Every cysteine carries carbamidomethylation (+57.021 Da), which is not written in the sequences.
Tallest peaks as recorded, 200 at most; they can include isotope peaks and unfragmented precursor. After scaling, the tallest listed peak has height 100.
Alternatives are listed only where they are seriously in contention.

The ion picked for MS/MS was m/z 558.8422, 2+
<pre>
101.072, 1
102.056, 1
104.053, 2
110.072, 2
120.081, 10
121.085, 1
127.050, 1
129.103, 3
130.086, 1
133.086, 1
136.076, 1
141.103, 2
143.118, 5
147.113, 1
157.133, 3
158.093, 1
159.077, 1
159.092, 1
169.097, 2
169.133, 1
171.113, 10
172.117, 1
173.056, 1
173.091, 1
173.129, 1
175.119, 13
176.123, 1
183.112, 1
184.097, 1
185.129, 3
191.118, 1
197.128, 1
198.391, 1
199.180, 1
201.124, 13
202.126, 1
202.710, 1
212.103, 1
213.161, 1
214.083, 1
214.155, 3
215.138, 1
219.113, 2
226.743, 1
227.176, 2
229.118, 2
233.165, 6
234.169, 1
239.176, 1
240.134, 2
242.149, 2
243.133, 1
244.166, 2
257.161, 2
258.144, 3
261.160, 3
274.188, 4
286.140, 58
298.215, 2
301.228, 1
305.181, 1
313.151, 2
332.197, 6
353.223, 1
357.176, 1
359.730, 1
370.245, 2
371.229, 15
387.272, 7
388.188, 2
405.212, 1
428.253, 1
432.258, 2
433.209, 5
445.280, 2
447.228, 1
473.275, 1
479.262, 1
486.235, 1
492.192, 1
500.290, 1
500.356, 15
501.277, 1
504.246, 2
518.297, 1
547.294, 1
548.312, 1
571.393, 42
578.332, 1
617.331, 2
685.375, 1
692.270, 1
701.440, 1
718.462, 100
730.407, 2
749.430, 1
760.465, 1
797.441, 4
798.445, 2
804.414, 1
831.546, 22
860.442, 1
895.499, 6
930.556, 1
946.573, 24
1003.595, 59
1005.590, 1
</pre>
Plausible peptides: {"IGDIFALLVR": "confident"}
PTMs: none
Molecular formula: C53H89N13O13
Theoretical neutral mass: 1115.6703 Da
Mass error: -0.4 ppm
Explained intensity: 84%
Cleavages seen: 9 of 9
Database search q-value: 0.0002
Organism: Trypanosoma brucei
Peak annotations:
120.081 → imm. F
121.085 → imm. F 13C
143.118 → a2
157.133 → internal-AL-CO
158.093 → y1-NH3
171.113 → b2
172.117 → b2 13C
173.056 → internal-GD
175.119 → y1
176.123 → y1 13C
185.129 → internal-AL
191.118 → internal-FA-CO
199.180 → internal-LL-CO
201.124 → internal-DI-CO
202.126 → internal-DI-CO 13C
213.161 → internal-LV
219.113 → internal-FA
227.176 → internal-LL
229.118 → internal-DI
233.165 → internal-IF-CO
234.169 → internal-IF-CO 13C
257.161 → y2-NH3
258.144 → a3
261.160 → internal-IF
274.188 → y2
286.140 → b3
298.215 → internal-ALL
332.197 → internal-IFA
370.245 → y3-NH3
387.272 → y3
433.209 → internal-GDIF
445.280 → internal-IFAL
447.228 → internal-DIFA
500.356 → y4
571.393 → y5
617.331 → b6
701.440 → y6-NH3
718.462 → y6
730.407 → b7
831.546 → y7
946.573 → y8
1003.595 → y9

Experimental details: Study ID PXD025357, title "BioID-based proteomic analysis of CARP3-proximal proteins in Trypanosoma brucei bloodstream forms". The biological source of the sample is Trypanosoma brucei. Recorded for this sample: material: cells; time: bloodstream form. Proteins were digested with trypsin. Data were collected on Q Exactive. Charge deconvolution was applied to those fragments whose charge was readable.